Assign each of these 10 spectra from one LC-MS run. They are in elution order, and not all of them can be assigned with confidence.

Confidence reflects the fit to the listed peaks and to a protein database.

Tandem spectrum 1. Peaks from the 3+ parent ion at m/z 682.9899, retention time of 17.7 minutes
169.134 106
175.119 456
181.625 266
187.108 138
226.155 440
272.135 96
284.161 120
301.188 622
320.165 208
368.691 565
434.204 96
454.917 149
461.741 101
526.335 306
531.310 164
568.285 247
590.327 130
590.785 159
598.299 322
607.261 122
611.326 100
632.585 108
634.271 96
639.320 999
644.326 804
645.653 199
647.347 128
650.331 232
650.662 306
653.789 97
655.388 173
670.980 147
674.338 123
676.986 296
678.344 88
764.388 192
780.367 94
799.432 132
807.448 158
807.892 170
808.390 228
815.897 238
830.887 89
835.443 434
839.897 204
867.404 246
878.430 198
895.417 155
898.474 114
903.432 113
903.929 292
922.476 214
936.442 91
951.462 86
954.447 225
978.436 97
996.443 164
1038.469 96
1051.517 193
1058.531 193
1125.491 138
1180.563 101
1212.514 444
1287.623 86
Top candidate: DRPAQAPVSEESSS[Phospho]PKPGK (85%); or DRPAQAPVSEESS[Phospho]SPKPGK (10%)
The fragments leave the site open.
Observed mass: 2045.948 Da
What each peak is, taking the likeliest candidate:
y2-NH3	187.108
PK internal	226.155
b2	272.135
y3-NH3	284.161
y3	301.188
b6++	320.165
b7++	368.691
y8++	434.204
b9++	461.741
y5	526.335
b5	568.285
b11++	590.785
a6	611.326
b6	639.320
parent-H3PO4+++	650.331
parent-H3PO4+++ isotope	650.662
parent-H2O+++	676.986
y7	780.367
a8	807.448
y16-H2O++	830.887
b8	835.443
y16++	839.897
y8	867.404
b9	922.476
y9-H2O	978.436
y9	996.443
b10	1051.517
y10	1125.491
b11	1180.563
y11	1212.514

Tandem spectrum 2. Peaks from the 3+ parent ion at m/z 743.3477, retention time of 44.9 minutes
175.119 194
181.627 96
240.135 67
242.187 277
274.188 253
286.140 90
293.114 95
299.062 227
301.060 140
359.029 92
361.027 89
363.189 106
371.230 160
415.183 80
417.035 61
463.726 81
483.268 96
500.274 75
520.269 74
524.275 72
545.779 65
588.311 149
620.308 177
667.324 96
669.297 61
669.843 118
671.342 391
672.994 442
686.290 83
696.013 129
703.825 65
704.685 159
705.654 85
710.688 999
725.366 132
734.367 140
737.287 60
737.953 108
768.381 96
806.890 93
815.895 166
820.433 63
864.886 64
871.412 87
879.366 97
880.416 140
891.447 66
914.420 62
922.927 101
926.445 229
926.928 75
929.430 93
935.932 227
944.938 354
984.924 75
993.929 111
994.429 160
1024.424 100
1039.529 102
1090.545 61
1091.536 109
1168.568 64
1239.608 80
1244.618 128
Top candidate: IKEEYEVAELGGSHGSTS[Phospho]VR (55%); or IKEEYEVAELGGSHGS[Phospho]TSVR (30%); or IKEEYEVAELGGSHGST[Phospho]SVR (10%)
The fragments leave the site open.
Observed mass: 2227.021 Da
What each peak is, taking the likeliest candidate:
y1	175.119
b2	242.187
y2	274.188
EY internal	293.114
y7-H3PO4++	363.189
b3	371.230
y10-H3PO4++	463.726
b4	500.274
y11-H3PO4++	520.269
y6-H3PO4	588.311
y13-H3PO4++	620.308
y13++	669.297
y14-H3PO4++	669.843
y6	686.290
y19+++	705.654
parent-H3PO4+++	710.688
y7-H3PO4	725.366
y15-H3PO4++	734.367
y16-H3PO4++	815.895
y16++	864.886
y17-H3PO4++	880.416
b7	891.447
y10-H3PO4	926.445
y18-H3PO4++	944.938
y18-H2O++	984.924
y18++	993.929
y18++ isotope	994.429
y10	1024.424
y11-H3PO4	1039.529
b9	1091.536
y12-H3PO4	1168.568
y13-H3PO4	1239.608
b11-NH3	1244.618

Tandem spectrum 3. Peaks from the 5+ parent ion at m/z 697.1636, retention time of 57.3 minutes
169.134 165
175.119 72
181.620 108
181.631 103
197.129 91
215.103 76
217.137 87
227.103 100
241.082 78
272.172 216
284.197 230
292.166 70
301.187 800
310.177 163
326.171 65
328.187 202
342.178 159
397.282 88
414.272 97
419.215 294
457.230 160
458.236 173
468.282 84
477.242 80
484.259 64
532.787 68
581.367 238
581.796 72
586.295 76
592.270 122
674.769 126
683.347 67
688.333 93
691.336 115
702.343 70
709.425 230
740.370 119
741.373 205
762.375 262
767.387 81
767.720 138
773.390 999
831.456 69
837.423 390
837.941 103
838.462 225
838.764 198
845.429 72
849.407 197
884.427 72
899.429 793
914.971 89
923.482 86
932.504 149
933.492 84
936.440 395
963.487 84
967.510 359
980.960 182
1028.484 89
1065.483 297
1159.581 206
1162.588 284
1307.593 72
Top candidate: KPELLQEEPVPASHSSGFLGSKPEVPGPQGEPR with an M+1 precursor (99%)
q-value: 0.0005; Observed mass: 3480.782 Da (M+1 peak)
What each peak is:
PV-CO internal	169.134
y1	175.119
PV internal	197.129
PE internal	227.103
y2	272.172
EPV internal	326.171
y6++	342.178
y8++	419.215
y4	458.236
b4	468.282
b8++	484.259
b9++	532.787
b5	581.367
y11++	581.796
y5	586.295
y6	683.347
b6	709.425
y7	740.370
y7 isotope	741.373
y23+++	773.390
y8	837.423
b7	838.462
y25+++	838.764
b27+++	933.492
y19++	963.487
b8	967.510
y23++	1159.581
y11	1162.588

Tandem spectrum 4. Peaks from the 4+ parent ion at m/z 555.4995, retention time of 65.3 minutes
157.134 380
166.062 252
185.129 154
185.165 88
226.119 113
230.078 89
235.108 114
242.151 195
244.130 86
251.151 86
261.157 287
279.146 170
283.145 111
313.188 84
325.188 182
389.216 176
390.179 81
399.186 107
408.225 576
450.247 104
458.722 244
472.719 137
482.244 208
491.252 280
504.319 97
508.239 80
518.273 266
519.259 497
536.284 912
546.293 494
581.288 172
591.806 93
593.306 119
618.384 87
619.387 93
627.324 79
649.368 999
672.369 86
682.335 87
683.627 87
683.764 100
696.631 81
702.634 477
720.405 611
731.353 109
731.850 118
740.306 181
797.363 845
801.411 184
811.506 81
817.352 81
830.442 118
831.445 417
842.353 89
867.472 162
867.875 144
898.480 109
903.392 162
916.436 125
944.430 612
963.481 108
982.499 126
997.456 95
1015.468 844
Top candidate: IGGDAATTVNNNTPDFGFGGQK with a calcium ion in place of two protons (+37.947 Da); the site is not settled (40%)
Observed mass: 2217.969 Da
What each peak is:
y4	389.216
y5-NH3	519.259
y5	536.284
y6	593.306
y15++	817.352
y16++	867.875
y17++	903.392
b11-NH3	997.456

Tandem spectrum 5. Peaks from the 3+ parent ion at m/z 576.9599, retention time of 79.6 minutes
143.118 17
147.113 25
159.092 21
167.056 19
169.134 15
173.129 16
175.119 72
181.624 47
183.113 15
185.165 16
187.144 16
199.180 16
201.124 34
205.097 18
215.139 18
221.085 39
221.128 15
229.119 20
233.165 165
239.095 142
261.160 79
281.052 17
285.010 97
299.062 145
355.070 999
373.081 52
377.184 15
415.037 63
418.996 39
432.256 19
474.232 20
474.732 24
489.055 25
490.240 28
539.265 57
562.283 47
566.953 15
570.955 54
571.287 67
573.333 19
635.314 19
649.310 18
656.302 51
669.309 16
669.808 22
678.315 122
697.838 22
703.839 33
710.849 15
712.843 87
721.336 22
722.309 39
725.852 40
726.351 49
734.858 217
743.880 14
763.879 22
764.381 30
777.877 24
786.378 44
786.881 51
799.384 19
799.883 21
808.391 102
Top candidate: LFIGGLNVQTSESGLR + a calcium ion in place of two protons (+37.947 Da) (site open) (30%)
Observed mass: 1727.858 Da
What each peak is:
y1	175.119
a2	233.165
b2	261.160
y4	432.256
y14+++	490.240
y15+++	539.265
parent-H2O+++	570.955
parent-NH3+++	571.287
y13-H2O++	669.309
y13-NH3++	669.808
y13++	678.315
y14-H2O++	725.852
y14-NH3++	726.351
y14++	734.858
y15-H2O++	799.384
y15-NH3++	799.883
y15++	808.391

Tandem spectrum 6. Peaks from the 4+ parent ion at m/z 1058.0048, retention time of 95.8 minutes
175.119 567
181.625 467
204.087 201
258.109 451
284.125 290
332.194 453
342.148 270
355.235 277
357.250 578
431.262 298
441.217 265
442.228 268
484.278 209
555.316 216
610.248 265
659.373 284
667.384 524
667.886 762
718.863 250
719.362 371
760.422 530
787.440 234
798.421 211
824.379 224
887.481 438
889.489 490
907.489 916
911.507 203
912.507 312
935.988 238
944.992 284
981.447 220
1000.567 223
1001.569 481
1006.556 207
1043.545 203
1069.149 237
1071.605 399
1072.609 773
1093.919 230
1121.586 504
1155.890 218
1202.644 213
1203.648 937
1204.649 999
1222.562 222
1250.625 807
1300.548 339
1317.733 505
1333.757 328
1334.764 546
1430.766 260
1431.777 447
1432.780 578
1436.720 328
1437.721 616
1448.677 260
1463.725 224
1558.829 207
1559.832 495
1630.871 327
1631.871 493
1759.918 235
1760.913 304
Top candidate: QESPADPVPQKELPQKEEGEEDMAESVEDVFTEVVGQK with an M+1 precursor (90%)
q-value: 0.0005; Observed mass: 4227.990 Da (M+1 peak)
What each peak is:
b2	258.109
PAD internal	284.125
y3	332.194
y4	431.262
b6-H2O	610.248
y6	659.373
y13++	718.863
y13++ isotope	719.362
y7	760.422
b8	824.379
y8	907.489
y9	1006.556
y10	1121.586
b22-NH3++	1222.562
y11	1250.625
y13	1436.720
y13 isotope	1437.721

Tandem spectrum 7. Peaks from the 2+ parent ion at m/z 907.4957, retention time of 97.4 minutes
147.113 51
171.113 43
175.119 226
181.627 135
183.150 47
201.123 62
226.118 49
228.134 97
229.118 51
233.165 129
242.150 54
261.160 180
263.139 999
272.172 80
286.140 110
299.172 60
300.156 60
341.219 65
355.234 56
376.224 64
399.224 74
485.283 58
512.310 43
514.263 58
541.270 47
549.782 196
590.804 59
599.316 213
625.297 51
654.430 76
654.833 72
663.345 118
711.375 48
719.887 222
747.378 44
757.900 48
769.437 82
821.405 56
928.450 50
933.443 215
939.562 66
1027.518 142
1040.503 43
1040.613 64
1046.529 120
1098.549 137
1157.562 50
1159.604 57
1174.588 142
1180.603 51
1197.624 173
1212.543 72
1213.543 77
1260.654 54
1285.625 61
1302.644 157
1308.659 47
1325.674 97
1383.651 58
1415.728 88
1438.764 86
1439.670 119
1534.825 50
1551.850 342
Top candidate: KNDQLSNQVAVQLLPF (99%)
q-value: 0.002; Observed mass: 1812.977 Da
What each peak is:
VA internal	171.113
LS internal	201.123
b2-NH3	226.118
QV internal	228.134
QL internal	242.150
y2	263.139
QVA internal	299.172
VQL internal	341.219
QLL internal	355.234
y3	376.224
b9++	514.263
b10-NH3++	541.270
b10++	549.782
b11-NH3++	590.804
b5	599.316
b12-NH3++	654.833
b12++	663.345
b13-NH3++	711.375
b13++	719.887
b8	928.450
b9	1027.518
b10	1098.549
b11-NH3	1180.603
b11	1197.624
b12-NH3	1308.659
b12	1325.674
b13	1438.764
b14-NH3	1534.825
b14	1551.850

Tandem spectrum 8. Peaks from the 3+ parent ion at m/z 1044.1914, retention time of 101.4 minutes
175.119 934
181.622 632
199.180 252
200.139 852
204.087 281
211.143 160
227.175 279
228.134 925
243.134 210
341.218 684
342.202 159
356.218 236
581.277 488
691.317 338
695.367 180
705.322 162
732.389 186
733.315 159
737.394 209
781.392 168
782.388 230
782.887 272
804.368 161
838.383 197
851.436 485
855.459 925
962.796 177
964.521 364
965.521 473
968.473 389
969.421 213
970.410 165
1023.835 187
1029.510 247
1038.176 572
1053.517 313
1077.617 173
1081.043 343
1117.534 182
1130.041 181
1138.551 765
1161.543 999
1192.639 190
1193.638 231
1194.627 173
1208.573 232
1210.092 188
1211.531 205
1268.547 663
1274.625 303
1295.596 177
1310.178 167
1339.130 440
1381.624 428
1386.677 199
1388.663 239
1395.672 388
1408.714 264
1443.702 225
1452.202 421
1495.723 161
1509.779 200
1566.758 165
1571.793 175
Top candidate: NIILEEGKEILVGDVGQTVDDPYTTFVK with a calcium ion in place of two protons (+37.947 Da) (unlocalised) (40%)
Observed mass: 3129.552 Da
What each peak is:
a2	200.139
b2	228.134
b3	341.218
ILE internal	356.218
b6-NH3	695.367
b14++	781.392
y7	855.459
y26+++	968.473
parent-H2O+++	1038.176
b20++	1081.043
y20++	1117.534
b21-NH3++	1130.041
b21++	1138.551
y22++	1210.092
y24++	1339.130
y25-H2O++	1386.677
y25++	1395.672
y26-NH3++	1443.702
y26++	1452.202

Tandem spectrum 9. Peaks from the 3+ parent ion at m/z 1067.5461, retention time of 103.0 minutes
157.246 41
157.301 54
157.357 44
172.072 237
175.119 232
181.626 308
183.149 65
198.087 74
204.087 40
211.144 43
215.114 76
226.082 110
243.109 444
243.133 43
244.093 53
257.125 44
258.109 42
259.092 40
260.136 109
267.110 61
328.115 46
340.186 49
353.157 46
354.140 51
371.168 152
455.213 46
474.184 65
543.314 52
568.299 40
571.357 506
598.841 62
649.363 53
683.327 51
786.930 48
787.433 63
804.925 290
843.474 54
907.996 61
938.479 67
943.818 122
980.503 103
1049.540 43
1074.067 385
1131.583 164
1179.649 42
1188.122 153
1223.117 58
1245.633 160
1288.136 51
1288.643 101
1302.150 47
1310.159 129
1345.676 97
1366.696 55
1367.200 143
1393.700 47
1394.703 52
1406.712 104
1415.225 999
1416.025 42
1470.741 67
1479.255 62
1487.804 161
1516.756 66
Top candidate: NGAQPLEDLDGFQELFQTPVGTRDPVTVR with an M+1 precursor (98%)
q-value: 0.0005; Observed mass: 3199.616 Da (M+1 peak)
What each peak is:
b2	172.072
y1	175.119
PL-CO internal	183.149
PL internal	211.144
a3	215.114
b3-NH3	226.082
b3	243.109
LE internal	243.133
GAQ internal	257.125
QE internal	258.109
PLE internal	340.186
b4-H2O	353.157
b4-NH3	354.140
b4	371.168
PLED internal	455.213
PLEDL internal	568.299
y5	571.357
y11++	598.841
y12++	649.363
PLEDLD internal	683.327
y14++	786.930
y14++ isotope	787.433
y15++	843.474
y16++	907.996
y19++	1074.067
y20++	1131.583
y11-NH3	1179.649
y21++	1188.122
y22++	1245.633
y23++	1310.159
y24++	1366.696
y24++ isotope	1367.200
y25-NH3++	1406.712
y25++	1415.225
y26-NH3++	1470.741
y26++	1479.255

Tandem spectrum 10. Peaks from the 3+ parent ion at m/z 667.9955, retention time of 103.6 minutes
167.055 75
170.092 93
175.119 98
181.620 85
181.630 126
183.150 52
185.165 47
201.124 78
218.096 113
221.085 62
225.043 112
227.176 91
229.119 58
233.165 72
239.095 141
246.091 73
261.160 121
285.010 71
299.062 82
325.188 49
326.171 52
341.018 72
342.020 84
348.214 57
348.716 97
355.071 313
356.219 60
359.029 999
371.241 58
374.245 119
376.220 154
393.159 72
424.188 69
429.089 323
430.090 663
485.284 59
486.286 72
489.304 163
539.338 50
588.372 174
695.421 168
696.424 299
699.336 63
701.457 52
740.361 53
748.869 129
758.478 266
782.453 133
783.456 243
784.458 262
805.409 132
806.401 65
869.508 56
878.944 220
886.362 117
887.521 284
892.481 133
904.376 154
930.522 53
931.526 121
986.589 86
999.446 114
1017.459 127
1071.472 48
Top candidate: NMFLVGEGDSVITQVLNK + a calcium ion in place of two protons (+37.947 Da) (site open) (40%)
Observed mass: 2000.965 Da
What each peak is:
a2	218.096
b2	246.091
y2	261.160
y3	374.245
b3	393.159
y13++	699.336
y14-NH3++	740.361
y14++	748.869
y15++	805.409
y16++	878.944

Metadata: This one is from Cricetulus griseus. Sample conditions: strain: CHO-K1GS (non-antibody producing); material: cell pellet; medium: CD FortiCHO with 4 mM L-glutamine; treatment: cycloheximide before harvest; dose: 100 µg/ml for 5 min; time: 96 h (exponential phase). The digesting enzyme was trypsin. Mass spectrometer: Orbitrap Eclipse. Fragmentation method: HCD.